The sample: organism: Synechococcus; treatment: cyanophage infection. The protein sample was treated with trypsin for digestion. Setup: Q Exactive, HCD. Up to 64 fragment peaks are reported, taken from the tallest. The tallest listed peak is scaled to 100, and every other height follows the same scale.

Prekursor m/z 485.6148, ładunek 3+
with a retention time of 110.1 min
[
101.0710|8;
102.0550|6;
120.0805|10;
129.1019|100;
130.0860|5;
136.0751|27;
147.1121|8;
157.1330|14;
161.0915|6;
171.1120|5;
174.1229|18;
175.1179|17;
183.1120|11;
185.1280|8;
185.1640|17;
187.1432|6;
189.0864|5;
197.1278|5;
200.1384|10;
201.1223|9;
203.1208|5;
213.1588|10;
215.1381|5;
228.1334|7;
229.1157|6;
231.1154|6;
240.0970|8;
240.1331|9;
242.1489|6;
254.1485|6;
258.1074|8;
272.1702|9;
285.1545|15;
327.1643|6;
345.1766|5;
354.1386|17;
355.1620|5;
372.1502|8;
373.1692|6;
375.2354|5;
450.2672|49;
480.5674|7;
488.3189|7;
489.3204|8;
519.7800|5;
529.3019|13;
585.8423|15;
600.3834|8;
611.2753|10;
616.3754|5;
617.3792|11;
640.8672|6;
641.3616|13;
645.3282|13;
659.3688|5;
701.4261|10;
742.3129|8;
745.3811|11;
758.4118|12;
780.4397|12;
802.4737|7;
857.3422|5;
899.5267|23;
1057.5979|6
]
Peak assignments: imm. Q = 101.0710 | a1 = 129.1019 | internal-TS-CO = 161.0915 | y1 = 175.1179 | internal-LS-H2O = 183.1120 | internal-TS = 189.0864 | internal-LS = 201.1223 | internal-QL = 242.1489 | y2 = 272.1702 | b2 = 285.1545 | y8++ = 450.2672 | y10++ = 529.3019 | y11++ = 585.8423 | y5 = 600.3834 | b12++ = 640.8672 | y12-NH3++ = 641.3616 | y6 = 701.4261 | y7 = 802.4737 | y8 = 899.5267 | y10 = 1057.5979
Match: (cam)-VQLSAPTTSLKPR, probability 70%
Observed mass: 1453.823 Da